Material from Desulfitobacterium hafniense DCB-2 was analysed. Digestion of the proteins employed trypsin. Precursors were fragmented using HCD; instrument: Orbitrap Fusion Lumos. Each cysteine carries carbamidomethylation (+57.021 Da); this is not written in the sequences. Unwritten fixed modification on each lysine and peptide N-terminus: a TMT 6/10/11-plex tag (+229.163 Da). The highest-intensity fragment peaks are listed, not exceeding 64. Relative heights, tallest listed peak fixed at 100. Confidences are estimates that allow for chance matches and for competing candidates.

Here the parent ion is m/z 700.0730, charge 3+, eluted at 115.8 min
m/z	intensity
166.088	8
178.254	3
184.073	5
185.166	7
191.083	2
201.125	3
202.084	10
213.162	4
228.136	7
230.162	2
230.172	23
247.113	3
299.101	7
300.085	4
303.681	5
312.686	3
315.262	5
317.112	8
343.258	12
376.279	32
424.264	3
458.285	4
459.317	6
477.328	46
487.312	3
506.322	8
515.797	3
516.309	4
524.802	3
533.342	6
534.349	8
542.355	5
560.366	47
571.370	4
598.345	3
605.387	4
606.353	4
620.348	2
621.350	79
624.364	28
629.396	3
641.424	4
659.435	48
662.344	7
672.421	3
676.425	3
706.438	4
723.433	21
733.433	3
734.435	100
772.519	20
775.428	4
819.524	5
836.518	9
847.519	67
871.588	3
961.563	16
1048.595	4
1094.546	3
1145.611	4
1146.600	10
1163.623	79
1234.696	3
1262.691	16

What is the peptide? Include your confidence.
IYDLLNSDVIVM[Oxidation]TK (firm)

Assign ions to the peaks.
int(NS-18) (184.073), int(VI-28) (185.166), int(NS) (202.084), int(VI) (213.162), int(LN) (228.136), y2-18^2 (230.162), cleaved tag (230.172), int(VM[Oxidation]) (247.113), int(NSD-18) (299.101), y3-18^2 (303.681), y3^2 (312.686), a1 (315.262), int(NSD) (317.112), b1 (343.258), y1 (376.279), y2-18 (459.317), y2 (477.328), b2 (506.322), y3-64 (560.366), y3-18 (606.353), b3 (621.350), y3 (624.364), y4-64 (659.435), a4 (706.438), y4 (723.433), b4 (734.435), y5-64 (772.519), a5 (819.524), y5 (836.518), b5 (847.519), y6-64 (871.588), b6 (961.563), b7 (1048.595), b8-18 (1145.611), b8-17 (1146.600), b8 (1163.623), a9 (1234.696), b9 (1262.691)

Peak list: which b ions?
b1, b2, b3, b4, b5, b6, b7, b8 and b9.

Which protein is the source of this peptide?
Large ribosomal subunit protein uL4 (rplD, B8G1W7), residues 183 to 196.